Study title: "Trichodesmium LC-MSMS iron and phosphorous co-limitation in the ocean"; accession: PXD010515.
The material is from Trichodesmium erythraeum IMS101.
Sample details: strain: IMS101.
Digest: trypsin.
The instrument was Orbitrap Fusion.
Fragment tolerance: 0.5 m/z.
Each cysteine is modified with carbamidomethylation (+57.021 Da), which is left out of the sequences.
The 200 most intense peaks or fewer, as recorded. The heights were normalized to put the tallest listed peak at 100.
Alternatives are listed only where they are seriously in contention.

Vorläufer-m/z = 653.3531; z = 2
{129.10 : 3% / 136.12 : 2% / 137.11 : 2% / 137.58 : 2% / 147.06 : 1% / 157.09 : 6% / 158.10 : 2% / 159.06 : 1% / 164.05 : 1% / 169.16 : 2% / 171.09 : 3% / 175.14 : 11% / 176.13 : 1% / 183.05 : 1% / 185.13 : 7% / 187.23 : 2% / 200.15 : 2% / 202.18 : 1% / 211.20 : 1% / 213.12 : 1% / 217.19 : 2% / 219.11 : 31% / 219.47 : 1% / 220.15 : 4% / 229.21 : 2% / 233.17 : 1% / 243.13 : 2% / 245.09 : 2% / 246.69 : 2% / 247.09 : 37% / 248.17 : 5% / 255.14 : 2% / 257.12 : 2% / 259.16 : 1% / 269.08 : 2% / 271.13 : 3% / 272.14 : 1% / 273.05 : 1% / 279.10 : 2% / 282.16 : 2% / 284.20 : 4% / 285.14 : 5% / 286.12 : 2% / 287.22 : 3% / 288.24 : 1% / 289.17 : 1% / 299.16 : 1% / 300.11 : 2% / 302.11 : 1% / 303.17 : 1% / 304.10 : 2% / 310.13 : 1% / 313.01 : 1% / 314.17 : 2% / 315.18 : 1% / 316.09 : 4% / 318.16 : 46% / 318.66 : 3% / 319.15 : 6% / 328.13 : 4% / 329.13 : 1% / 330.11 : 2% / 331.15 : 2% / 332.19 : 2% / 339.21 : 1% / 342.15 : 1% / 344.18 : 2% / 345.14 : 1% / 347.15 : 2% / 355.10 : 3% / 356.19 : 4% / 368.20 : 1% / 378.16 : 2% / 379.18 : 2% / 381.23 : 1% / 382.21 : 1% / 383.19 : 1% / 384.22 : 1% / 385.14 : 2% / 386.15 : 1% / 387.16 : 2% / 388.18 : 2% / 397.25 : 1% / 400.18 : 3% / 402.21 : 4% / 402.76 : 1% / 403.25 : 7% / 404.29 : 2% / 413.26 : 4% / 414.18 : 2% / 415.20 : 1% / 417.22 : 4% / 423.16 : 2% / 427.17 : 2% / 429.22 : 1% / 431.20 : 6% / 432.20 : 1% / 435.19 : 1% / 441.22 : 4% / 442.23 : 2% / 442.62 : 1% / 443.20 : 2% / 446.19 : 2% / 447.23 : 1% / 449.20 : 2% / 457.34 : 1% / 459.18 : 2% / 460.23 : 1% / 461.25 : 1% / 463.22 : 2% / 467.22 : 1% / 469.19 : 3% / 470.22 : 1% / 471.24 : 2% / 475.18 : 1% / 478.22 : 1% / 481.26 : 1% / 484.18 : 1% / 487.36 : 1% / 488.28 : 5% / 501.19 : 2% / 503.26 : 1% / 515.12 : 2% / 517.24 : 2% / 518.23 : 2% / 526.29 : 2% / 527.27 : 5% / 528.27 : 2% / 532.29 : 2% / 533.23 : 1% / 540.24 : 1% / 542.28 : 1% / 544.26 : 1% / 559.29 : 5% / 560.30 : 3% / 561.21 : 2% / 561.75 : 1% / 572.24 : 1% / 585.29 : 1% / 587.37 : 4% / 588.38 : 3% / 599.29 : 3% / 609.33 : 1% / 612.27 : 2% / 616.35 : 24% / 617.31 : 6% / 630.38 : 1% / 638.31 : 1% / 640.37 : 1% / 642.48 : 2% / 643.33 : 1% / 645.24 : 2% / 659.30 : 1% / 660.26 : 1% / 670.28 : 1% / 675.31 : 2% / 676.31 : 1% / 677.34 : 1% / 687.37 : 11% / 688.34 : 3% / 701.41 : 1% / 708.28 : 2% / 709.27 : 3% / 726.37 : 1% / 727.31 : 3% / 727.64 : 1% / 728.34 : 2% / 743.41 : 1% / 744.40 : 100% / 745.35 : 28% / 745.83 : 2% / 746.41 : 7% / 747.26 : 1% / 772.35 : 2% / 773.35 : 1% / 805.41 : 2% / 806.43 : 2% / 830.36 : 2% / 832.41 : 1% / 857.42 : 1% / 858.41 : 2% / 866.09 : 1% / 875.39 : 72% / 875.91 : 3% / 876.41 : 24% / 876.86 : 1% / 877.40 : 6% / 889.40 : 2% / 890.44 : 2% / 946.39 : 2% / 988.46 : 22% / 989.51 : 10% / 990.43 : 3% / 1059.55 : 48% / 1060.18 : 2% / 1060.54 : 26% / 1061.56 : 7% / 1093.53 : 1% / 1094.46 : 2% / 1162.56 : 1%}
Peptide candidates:
#1 FVALMGAGAALER: secure
Calculated mass: 1304.6911 Da | Explained intensity: 57% | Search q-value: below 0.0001 | Protein match: Serine--tRNA ligase (serS, Q10YR2) | Location: 167-179 | Protein's organism: Trichodesmium erythraeum | Order taken from the database: F1-V2
Annotated peaks:
- y1, 175.14
- y2, 304.10
- y3, 417.22
- y4, 488.28
- y5, 559.29
- y6, 616.35
- y7, 687.37
- y7²⁺, 344.18
- y8, 744.40
- y9, 875.39
- y10, 988.46
- y11, 1059.55
- b2, 247.09
- b3, 318.16
- b4, 431.20
- b10, 889.40
- y1-H2O, 157.09
- y3-NH3, 400.18
- y4-NH3, 471.24
- y6-NH3, 599.29
- y8-NH3, 727.31
- y9-NH3, 858.41
- b4-H2O, 413.26
- a2, 219.11
- a4, 403.25
- b4 13C, 432.20
- y6 13C, 617.31
- y7 13C, 688.34
- y8 13C, 745.35
- y10 13C, 989.51